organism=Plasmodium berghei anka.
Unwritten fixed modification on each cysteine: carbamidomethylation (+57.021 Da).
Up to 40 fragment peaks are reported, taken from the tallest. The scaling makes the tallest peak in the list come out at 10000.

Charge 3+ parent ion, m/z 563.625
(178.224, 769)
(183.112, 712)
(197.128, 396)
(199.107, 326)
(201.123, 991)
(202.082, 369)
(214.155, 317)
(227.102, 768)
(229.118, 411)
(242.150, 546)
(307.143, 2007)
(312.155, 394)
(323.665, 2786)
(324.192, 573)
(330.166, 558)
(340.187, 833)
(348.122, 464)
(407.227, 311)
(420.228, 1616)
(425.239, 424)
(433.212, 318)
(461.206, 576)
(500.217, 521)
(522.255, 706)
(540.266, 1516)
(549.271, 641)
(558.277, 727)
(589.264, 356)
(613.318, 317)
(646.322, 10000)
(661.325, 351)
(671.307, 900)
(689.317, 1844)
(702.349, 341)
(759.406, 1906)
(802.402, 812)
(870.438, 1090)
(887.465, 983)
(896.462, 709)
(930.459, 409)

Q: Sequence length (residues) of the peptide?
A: 14 residues in total.

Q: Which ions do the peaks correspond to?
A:
- y2, 307.143
- y3, 420.228
- y4, 549.271
- y5, 646.322
- y5^2, 323.665
- y6, 759.406
- y7, 887.465
- b2, 229.118
- b5, 558.277
- b6, 689.317
- b7, 802.402
- b8, 930.459
- y7-17, 870.438
- b3-18, 324.192
- b4-18, 425.239
- b5-18, 540.266
- b6-18, 671.307
- a2, 201.123
- a6, 661.325
- int(PE-28), 199.107
- int(IQ-28), 214.155
- int(PE), 227.102
- int(IQ), 242.150
- int(LTD-18), 312.155
- int(LTD), 330.166
- int(IPE), 340.187
- int(TDM), 348.122
- int(LTDM), 461.206
- int(PEIC), 500.217

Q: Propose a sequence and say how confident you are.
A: EVLTDMIQIPEICK (almost certain)

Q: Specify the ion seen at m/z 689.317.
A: The peak at m/z 689.317 belongs to b6, i.e. the first 6 residues (EVLTDM), charge 1+.

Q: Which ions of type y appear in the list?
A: y2, y3, y4, y5, y6 and y7.

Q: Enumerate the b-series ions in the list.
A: b2, b5, b6, b7 and b8.